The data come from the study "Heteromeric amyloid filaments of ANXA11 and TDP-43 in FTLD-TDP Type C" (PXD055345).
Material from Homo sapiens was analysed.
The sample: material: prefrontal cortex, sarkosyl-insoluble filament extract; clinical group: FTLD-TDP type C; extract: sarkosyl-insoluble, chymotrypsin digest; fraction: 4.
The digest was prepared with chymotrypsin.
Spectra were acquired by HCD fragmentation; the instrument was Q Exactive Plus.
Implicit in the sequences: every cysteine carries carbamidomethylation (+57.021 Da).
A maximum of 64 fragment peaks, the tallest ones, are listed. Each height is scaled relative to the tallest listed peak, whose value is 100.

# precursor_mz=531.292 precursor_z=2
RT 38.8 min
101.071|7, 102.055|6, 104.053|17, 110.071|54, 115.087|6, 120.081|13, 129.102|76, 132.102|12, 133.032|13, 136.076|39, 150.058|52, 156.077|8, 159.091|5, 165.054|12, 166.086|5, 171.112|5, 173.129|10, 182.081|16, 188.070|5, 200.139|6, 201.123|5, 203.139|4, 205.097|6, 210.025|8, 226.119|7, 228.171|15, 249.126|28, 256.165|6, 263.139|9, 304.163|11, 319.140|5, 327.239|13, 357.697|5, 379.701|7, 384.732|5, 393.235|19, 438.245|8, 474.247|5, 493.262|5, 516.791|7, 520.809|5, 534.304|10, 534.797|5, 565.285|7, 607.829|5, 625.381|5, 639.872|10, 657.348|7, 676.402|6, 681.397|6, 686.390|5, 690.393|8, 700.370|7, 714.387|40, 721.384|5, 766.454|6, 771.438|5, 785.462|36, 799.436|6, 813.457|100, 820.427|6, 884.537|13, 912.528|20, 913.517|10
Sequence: LQSRSAAVVM
Match probability: 80%
Fragment assignments: 150.058 -> y1, 249.126 -> y2, 820.427 -> y8, 714.387 -> b7, 357.697 -> b7^2+, 813.457 -> b8, 912.528 -> b9, 686.390 -> a7, 785.462 -> a8, 101.071 -> imm(Q), 104.053 -> imm(M)